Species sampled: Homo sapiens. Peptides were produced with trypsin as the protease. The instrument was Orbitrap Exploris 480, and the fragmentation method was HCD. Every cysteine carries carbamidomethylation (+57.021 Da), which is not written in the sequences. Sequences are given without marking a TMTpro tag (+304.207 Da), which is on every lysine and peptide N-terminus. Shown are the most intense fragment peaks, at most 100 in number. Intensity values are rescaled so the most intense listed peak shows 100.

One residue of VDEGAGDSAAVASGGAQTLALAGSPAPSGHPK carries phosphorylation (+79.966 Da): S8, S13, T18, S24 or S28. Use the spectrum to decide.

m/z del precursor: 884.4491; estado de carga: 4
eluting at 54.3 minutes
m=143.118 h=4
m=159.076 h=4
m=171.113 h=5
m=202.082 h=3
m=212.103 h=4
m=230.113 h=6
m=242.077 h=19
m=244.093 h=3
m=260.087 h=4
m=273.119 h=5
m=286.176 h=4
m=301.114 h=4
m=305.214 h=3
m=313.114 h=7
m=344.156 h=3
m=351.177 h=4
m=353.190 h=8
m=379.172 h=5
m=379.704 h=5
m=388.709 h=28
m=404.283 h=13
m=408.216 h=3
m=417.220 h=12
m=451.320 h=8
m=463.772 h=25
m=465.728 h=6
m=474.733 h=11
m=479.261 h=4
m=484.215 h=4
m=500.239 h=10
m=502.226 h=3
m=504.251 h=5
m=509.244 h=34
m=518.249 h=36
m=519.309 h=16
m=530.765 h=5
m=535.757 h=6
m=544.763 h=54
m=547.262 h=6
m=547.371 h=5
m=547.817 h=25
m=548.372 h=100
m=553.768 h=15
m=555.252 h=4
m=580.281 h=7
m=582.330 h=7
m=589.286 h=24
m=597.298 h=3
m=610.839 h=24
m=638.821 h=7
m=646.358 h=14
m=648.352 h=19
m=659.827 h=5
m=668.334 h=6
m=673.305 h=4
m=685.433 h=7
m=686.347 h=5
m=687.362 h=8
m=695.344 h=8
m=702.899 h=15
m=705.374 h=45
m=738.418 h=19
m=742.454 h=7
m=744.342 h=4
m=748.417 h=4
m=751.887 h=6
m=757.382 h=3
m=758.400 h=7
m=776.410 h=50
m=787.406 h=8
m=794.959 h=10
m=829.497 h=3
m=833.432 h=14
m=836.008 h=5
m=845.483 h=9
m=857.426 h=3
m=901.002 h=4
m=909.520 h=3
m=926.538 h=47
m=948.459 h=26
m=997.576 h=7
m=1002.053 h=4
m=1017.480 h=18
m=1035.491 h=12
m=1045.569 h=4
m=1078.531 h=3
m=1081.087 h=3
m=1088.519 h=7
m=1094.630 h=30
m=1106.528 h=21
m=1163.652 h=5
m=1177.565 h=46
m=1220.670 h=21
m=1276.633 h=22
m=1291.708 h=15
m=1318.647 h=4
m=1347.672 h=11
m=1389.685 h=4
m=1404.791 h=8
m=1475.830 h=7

The modification lies on S24, hence VDEGAGDSAAVASGGAQTLALAGS[Phospho]PAPSGHPK. Compatible with y8^2+ at 547.817, y6 at 926.538 and y8 at 1094.630: S24. Not compatible: S28. The ions y11^2+ at 695.344, y12^2+ at 751.887 and y13^2+ at 787.406 fit S24 and not T18. A modification at S24 accounts for y11^2+ at 695.344, y12^2+ at 751.887 and y13^2+ at 787.406, whereas one at S13 does not.

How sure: near certain, 99%
Fragment annotation:
internal AV-28	143.118
internal SA	159.076
internal AV	171.113
internal SGG	202.082
internal QT-18	212.103
internal QT	230.113
internal GDS-18	242.077
internal AGD	244.093
internal GDS	260.087
internal ASGG	273.119
internal TLA	286.176
internal GAGD	301.114
intact tag	305.214
internal PSGH	379.172
b1	404.283
y1	451.320
y6^2+	463.772
b2	519.309
internal PAPSGH	547.262
y8^2+	547.817
y2	548.372
y9-98^2+	582.330
y10-98^2+	610.839
y11-98^2+	646.358
b3	648.352
y10^2+	659.827
y3	685.433
y11-18^2+	686.347
b4-18	687.362
y11^2+	695.344
y12-98^2+	702.899
b4	705.374
y13-98^2+	738.418
y4	742.454
a5	748.417
y12^2+	751.887
b5-18	758.400
b5	776.410
y13^2+	787.406
y14-98^2+	794.959
b6	833.432
y15-98^2+	845.483
y6-17	909.520
y6	926.538
b7	948.459
y7	997.576
y19-98^2+	1002.053
b8-18	1017.480
b8	1035.491
y20-98^2+	1045.569
a9	1078.531
y21-98^2+	1081.087
b9-18	1088.519
y8	1094.630
b9	1106.528
y9-98	1163.652
b10	1177.565
y10-98	1220.670
b11	1276.633
y11-98	1291.708
y10	1318.647
b12	1347.672
y11	1389.685
y12-98	1404.791
y13-98	1475.830